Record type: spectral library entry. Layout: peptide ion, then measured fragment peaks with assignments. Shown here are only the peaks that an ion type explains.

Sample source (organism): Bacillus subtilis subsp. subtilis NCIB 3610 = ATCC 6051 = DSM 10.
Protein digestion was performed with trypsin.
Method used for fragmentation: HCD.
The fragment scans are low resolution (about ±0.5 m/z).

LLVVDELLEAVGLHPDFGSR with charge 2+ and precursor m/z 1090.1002
227.25:72 b2
319.22:20 y3
326.27:61 b3
466.14:72 y4
467.21:29 y4 iso1
651.25:19 b6-H2O
669.20:40 b6
670.29:21 b6 iso1
678.21:100 y6
679.14:47 y6 iso1
782.38:22 b7
815.30:53 y7
928.21:38 y8
929.35:16 y8 iso1
985.46:88 y9
986.47:52 y9 iso1
1081.89:24 prec-NH3^2+
1084.40:33 y10
1085.37:27 y10 iso1
1095.48:19 b10
1096.54:16 b10 iso1
1155.53:53 y11
1156.54:48 y11 iso1
Probability: 90%

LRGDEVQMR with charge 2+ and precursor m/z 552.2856
253.19:89 b2-NH3
267.09:34 y4^2+
270.26:45 b2
442.17:65 b4
533.19:42 y4
571.15:54 b5
662.20:61 y5
798.23:44 b7
834.34:100 y7
Probability: 99%

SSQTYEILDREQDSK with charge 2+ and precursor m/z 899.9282
216.12:23 y2-H2O
234.10:100 y2
285.17:15 b3-H2O
303.21:15 b3
349.15:23 y3
386.18:37 b4-H2O
387.33:13 b4-H2O iso1
404.12:33 b4
477.16:12 y4
549.22:17 b5-H2O
606.38:11 y5
678.23:17 b6-H2O
696.24:16 b6
698.30:17 y11^2+
748.97:35 y12^2+
762.44:64 y6
877.17:38 y7
890.76:19 prec-H2O^2+
990.46:61 y8
991.58:14 y8 iso1
1103.51:52 y9
1104.55:15 y9 iso1
Probability: 99%